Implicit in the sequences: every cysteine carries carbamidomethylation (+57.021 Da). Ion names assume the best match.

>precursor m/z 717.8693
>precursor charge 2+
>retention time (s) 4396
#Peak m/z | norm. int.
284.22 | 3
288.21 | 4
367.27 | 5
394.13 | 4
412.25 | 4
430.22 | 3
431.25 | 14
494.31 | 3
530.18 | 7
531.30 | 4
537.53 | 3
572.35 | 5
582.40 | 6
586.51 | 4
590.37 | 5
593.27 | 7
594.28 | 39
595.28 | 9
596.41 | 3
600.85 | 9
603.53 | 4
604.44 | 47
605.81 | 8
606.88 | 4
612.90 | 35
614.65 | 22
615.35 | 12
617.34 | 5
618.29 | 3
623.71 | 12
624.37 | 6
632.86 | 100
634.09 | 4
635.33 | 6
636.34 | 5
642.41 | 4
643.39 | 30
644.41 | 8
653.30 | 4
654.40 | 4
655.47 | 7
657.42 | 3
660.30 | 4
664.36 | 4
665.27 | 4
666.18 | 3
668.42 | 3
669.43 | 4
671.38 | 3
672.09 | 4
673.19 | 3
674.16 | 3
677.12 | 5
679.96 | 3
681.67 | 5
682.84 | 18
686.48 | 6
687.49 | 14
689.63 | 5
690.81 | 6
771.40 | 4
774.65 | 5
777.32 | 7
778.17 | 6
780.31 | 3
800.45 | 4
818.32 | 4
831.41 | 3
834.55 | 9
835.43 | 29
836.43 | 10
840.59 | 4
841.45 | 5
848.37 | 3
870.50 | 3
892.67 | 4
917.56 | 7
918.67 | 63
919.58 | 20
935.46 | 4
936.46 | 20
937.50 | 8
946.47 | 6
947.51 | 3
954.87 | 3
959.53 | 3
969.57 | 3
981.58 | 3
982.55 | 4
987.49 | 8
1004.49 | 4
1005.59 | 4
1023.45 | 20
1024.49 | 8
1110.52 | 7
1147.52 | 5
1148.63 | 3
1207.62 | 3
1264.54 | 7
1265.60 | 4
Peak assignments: 284.22 [y2+]; 394.13 [b5-H2O+]; 412.25 [b5+]; 431.25 [y3+]; 594.28 [y4+]; 595.28 [y4+ M+1]; 604.44 [y10++]; 623.71 [y11-H2O++]; 632.86 [y11++]; 682.84 [y12++]; 835.43 [y6+]; 836.43 [y6+ M+1]; 841.45 [b9+]; 936.46 [y7+]; 937.50 [y7+ M+1]; 987.49 [b10-NH3+]; 1004.49 [b10+]; 1023.45 [y8+]; 1024.49 [y8+ M+1]; 1110.52 [y9+]; 1207.62 [y10+]; 1264.54 [y11+]; 1265.60 [y11+ M+1]
Proposed peptide: AVGPSSTQLYM(+15.99)VR(+10.01)
Reliability: 99%
PTMs: oxidation on M11 and a heavy SILAC label on R13
Elemental formula: C55[13C]6H101N13[15N]4O20S
Monoisotopic mass: 1433.7212 Da
Intensity explained: 43%
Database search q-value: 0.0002
Protein: Cytoplasmic FMR1-interacting protein 1 (CYFIP1, Q7L576)
Position in protein: 551-563
Neutral mass: 1433.724 Da
Order not fixed by the main ion series: Q8-L9, V12-R13

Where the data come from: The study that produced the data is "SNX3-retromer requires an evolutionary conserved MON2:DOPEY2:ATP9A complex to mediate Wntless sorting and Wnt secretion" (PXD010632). Organism(s): Homo sapiens. Recorded for this sample: strain: RPE-1; material: cell lysate; extract: GFP nanotrap immunoprecipitation; silac channels: GFP (light), GFP-SNX3 (medium), GFP-SNX12 (heavy). The proteins underwent trypsin digestion. Fragmentation was carried out by CID, with LTQ Orbitrap Velos as the instrument. MS2 resolution: low (0.5 m/z tolerance).